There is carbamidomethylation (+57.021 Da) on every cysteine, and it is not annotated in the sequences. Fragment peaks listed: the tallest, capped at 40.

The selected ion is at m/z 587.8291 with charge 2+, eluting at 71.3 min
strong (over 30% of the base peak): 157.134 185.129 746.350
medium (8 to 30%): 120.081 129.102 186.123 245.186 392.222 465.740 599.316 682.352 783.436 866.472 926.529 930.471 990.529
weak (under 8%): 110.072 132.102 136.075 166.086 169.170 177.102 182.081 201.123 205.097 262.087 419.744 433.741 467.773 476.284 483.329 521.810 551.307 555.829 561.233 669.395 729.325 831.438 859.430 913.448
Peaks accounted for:
* 132.102 = y1 +L
* 245.186 = y2 +I
* 392.222 = y3 +M[Oxidation]
* 990.529 = y9
* 185.129 = b2 +AI
* 483.329 = b5 +GKL
* 669.395 = b7 +GE
* 783.436 = b8 +N
* 930.471 = b9 +M[Oxidation]
* 465.740 = b9(2+)
* 926.529 = y9-64
* 866.472 = b9-64
* 913.448 = b9-17
* 157.134 = a2
* 555.829 = precursor-64(2+)
* 186.123 = int GK
* 262.087 = int NM[Oxidation]
Top candidate: AIGKLGENM[Oxidation]IL
Confidence: firm
Modified residues: oxidation on M9; Molecular formula: C51H91N13O16S; Monoisotopic mass: 1173.6427 Da; Precursor mass error: +0.8 ppm; Bonds covered: 6 of 10; Source protein: Elongation factor Ts, mitochondrial (TSFM, P43897); Position in protein: 189-199; Protein's organism: Homo sapiens; Measured neutral mass: 1173.644 Da; Residues the ladder does not order: A1-I2, G3-L5, G6-E7

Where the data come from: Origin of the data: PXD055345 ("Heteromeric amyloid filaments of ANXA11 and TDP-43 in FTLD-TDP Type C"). Source species: Homo sapiens. The sample: material: prefrontal cortex, sarkosyl-insoluble filament extract; clinical group: FTLD-TDP type C; extract: sarkosyl-insoluble, chymotrypsin digest; fraction: 3. Peptides were generated by digestion with chymotrypsin. Instrument used: Q Exactive Plus. Fragmentation used: HCD.